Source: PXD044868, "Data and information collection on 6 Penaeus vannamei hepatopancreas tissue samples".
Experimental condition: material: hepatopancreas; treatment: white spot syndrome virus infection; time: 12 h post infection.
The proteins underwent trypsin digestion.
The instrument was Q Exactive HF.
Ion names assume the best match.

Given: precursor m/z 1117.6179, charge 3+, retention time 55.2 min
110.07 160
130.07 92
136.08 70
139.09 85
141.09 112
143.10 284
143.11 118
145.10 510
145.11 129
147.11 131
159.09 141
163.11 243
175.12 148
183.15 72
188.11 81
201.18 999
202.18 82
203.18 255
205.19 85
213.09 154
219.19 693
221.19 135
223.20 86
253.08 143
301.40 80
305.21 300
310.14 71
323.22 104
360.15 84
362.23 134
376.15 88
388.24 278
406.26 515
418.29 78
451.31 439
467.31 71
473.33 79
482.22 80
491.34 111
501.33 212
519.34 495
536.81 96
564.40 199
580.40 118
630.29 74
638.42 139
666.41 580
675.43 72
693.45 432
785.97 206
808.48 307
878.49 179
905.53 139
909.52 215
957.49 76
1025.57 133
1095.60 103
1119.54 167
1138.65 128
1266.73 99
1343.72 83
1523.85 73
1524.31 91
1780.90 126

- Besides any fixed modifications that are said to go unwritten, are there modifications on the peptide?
  Yes, list an iTRAQ 8-plex tag on the N-terminus, an iTRAQ 8-plex tag on K8, deamidation on N17 and an iTRAQ 8-plex tag on K20.

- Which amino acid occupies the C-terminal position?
  Residue: lysine (K).

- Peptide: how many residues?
  20 amino acid residues.

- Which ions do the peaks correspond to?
  451.31 [y1], 564.40 [y2], 693.45 [y3], 808.48 [y4], 909.52 [y5], 1095.60 [y6], 1780.90 [y12], 406.26 [b1], 519.34 [b2], 666.41 [b3], 878.49 [b5], 1025.57 [b6], 1138.65 [b7], 785.97 [b8++], 675.43 [y3-H2O], 501.33 [b2-H2O], 491.34 [a2], 638.42 [a3], 360.15 [internal-FPD], 905.53 [internal-PDFLK[iTRAQ8plex]], 159.09 [W immonium]

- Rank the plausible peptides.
  [iTRAQ8plex]-TIFPDFLK[iTRAQ8plex]PETATWWTN[Deamidated]ELK[iTRAQ8plex] (confident, 99%)

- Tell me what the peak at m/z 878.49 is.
  The peak at m/z 878.49 belongs to b5, i.e. the first 5 residues (TIFPD), charge 1+.

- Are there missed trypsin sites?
  No.

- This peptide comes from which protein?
  Alpha glucosidase (glu, Q9NFY8), residues 440 to 459 (other genes whose proteins hold it: 1).